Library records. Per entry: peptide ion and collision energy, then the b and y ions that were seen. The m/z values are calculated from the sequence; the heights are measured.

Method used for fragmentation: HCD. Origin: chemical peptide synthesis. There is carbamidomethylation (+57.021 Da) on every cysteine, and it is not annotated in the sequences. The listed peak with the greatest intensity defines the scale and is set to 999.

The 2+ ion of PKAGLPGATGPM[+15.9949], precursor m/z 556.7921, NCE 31
166.0532/549 "y1+"
226.1550/310 "b2+"
263.1060/999 "y2+"
297.1921/80 "b3+"
320.1275/549 "y3+"
354.2136/40 "b4+"
421.1751/270 "y4+"
425.7427/50 "b10++"
467.2976/689 "b5+"
474.2691/50 "b11++"
492.2122/30 "y5+"
549.2337/50 "y6+"
564.3504/70 "b6+"
621.3719/50 "b7+"
646.2865/909 "y7+"
692.4090/220 "b8+"
759.3705/30 "y8+"
793.4567/210 "b9+"
816.3920/20 "y9+"
850.4781/370 "b10+"
887.4291/40 "y10+"
947.5309/80 "b11+"
1015.5241/20 "y11+"

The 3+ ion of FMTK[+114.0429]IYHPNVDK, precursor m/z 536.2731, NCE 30
147.1128/170 "y1+"
262.1397/120 "y2+"
279.1162/150 "b2+"
286.6556/80 "y5++"
355.1850/40 "y6++"
361.2082/40 "y3+"
380.1638/20 "b3+"
436.7167/30 "y7++"
475.2511/70 "y4+"
493.2587/60 "y8++"
518.2577/20 "b7++"
572.3038/599 "y5+"
614.3276/250 "y9++"
664.8515/999 "y10++"
709.3628/130 "y6+"
730.3718/280 "y11++"
735.3858/20 "b5+"
872.4261/210 "y7+"
985.5101/190 "y8+"
1227.6481/20 "y9+"

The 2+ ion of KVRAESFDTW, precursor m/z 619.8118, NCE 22
205.0972/300 "y1+"
306.1448/420 "y2+"
384.2718/30 "b3+"
409.7296/10 "b7++"
421.1718/40 "y3+"
467.2431/210 "b8++"
517.7669/999 "b9++"
568.2402/20 "y4+"
584.3515/80 "b5+"
655.2722/30 "y5+"
671.3835/30 "b6+"
818.4519/80 "b7+"
933.4789/370 "b8+"
1011.4531/20 "y8+"
1034.5265/230 "b9+"
1110.5215/40 "y9+"

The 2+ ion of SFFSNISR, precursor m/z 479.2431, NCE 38
175.1190/999 "y1+"
235.1077/177 "b2+"
262.1510/101 "y2+"
375.2350/51 "y3+"
489.2780/139 "y4+"
576.3100/480 "y5+"
723.3784/784 "y6+"

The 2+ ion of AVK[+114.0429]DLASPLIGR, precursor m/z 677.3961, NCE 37
171.1128/50 "b2+"
175.1190/90 "y1+"
232.1404/200 "y2+"
345.2245/60 "y3+"
357.2189/10 "y7++"
413.2507/180 "b3+"
458.3085/20 "y4+"
528.2776/30 "b4+"
555.3613/450 "y5+"
592.3433/40 "y10++"
641.3617/30 "b5+"
642.3933/509 "y6+"
712.3988/10 "b6+"
713.4304/709 "y7+"
826.5145/649 "y8+"
941.5414/999 "y9+"
1183.6793/220 "y10+"

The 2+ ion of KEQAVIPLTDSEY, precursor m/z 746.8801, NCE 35
182.0812/250 "y1+"
258.1448/80 "b2+"
383.7265/80 "b7++"
386.2034/90 "b3+"
398.1558/50 "y3+"
457.2405/80 "b4+"
556.3090/460 "b5+"
614.2304/30 "y5+"
669.3930/999 "b6+"
766.4457/80 "b7+"
824.3672/310 "y7+"
879.5298/180 "b8+"
937.4513/40 "y8+"
980.5775/60 "b9+"
1095.6045/30 "b10+"
1182.6365/30 "b11+"

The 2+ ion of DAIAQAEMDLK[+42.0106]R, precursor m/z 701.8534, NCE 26
175.1190/100 "y1+"
187.0713/190 "b2+"
300.1554/619 "b3+"
345.2245/80 "y2+"
371.1925/290 "b4+"
458.3085/110 "y3+"
499.2511/100 "b5+"
516.7607/80 "y8++"
552.2793/150 "y9++"
570.2882/130 "b6+"
573.3355/180 "y4+"
608.8214/80 "y10++"
699.3308/40 "b7+"
704.3760/310 "y5+"
830.3713/20 "b8+"
833.4186/599 "y6+"
904.4557/999 "y7+"
945.3982/20 "b9+"
1032.5143/579 "y8+"
1058.4823/10 "b10+"
1103.5514/749 "y9+"
1216.6354/30 "y10+"

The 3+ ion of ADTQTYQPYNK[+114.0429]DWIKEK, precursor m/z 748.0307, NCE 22
147.1128/30 "y1+"
276.1554/50 "y2+"
288.1190/90 "b3+"
404.2504/40 "y3+"
416.1776/40 "b4+"
517.2253/130 "b5+"
530.7929/20 "y7++"
587.8144/30 "y8++"
717.8724/569 "y10++"
781.9017/180 "y11++"
808.3472/30 "b7+"
818.4407/30 "y6+"
863.4334/619 "y12++"
913.9572/999 "y13++"
977.9865/290 "y14++"
1028.5104/190 "y15++"
1086.0238/40 "y16++"
1174.6215/30 "y8+"
1434.7375/60 "y10+"

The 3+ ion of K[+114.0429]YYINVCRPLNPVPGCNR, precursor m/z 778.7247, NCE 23
406.2085/270 "b2+"
569.2719/190 "b3+"
603.2668/360 "y5+"
606.3032/60 "b8++"
682.3559/160 "b4+"
711.3715/70 "b10++"
720.3533/230 "y12++"
768.3930/170 "b11++"
769.8876/410 "y13++"
796.3988/50 "b5+"
799.3879/170 "y7+"
826.9091/490 "y14++"
866.4536/170 "b13++"
883.4510/549 "y15++"
895.4672/60 "b6+"
964.9827/999 "y16++"
1046.5144/150 "y17++"
1123.5677/60 "y10+"

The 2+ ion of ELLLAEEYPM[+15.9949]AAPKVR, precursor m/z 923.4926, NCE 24
175.1190/140 "y1+"
243.1339/280 "b2+"
274.1874/40 "y2+"
356.2180/470 "b3+"
443.2524/50 "y8++"
469.3021/120 "b4+"
499.3351/470 "y4+"
524.7841/30 "y9++"
540.3392/160 "b5+"
570.3722/130 "y5+"
589.3054/40 "y10++"
641.4093/90 "y6+"
653.8267/50 "y11++"
669.3818/190 "b6+"
689.3452/110 "y12++"
745.8872/290 "y13++"
788.4447/30 "y7+"
798.4244/230 "b7+"
802.4293/200 "y14++"
858.9713/40 "y15++"
885.4975/999 "y8+"
961.4877/280 "b8+"
1048.5608/440 "y9+"
1177.6034/350 "y10+"
1306.6460/360 "y11+"
1347.6500/90 "b12+"
1377.6831/440 "y12+"
1490.7672/100 "y13+"
1671.8662/40 "b15+"

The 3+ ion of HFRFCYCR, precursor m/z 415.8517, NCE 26
175.1190/60 "y1+"
221.1215/20 "b3++"
285.1346/20 "b2+"
335.1496/50 "y2+"
374.6710/20 "b5++"
456.2027/20 "b6++"
481.2102/110 "y6++"
498.2129/60 "y3+"
536.2180/20 "b7++"
554.7444/999 "y7++"
588.3041/20 "b4+"
658.2436/30 "y4+"
805.3120/50 "y5+"

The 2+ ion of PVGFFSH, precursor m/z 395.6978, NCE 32
156.0768/999 "y1+"
197.1284/150 "b2+"
243.1088/709 "y2+"
254.1499/90 "b3+"
390.1772/220 "y3+"
401.2183/30 "b4+"
537.2456/90 "y4+"
594.2671/310 "y5+"
693.3355/140 "y6+"

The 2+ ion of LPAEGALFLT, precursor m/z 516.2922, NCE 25
120.0655/679 "y1+"
211.1441/30 "b2+"
233.1496/200 "y2+"
282.1812/20 "b3+"
380.2180/20 "y3+"
411.2238/30 "b4+"
468.2453/10 "b5+"
539.2824/120 "b6+"
652.3665/340 "b7+"
799.4349/999 "b8+"
912.5189/230 "b9+"

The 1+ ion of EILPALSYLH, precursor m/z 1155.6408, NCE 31
156.0768/739 "y1+"
243.1339/170 "b2+"
269.1608/400 "y2+"
356.2180/160 "b3+"
432.2242/300 "y3+"
453.2708/80 "b4+"
519.2562/529 "y4+"
524.3079/280 "b5+"
632.3402/270 "y5+"
637.3920/210 "b6+"
724.4240/120 "b7+"
800.4301/999 "y7+"
887.4873/310 "b8+"
913.5142/210 "y8+"
1000.5714/70 "b9+"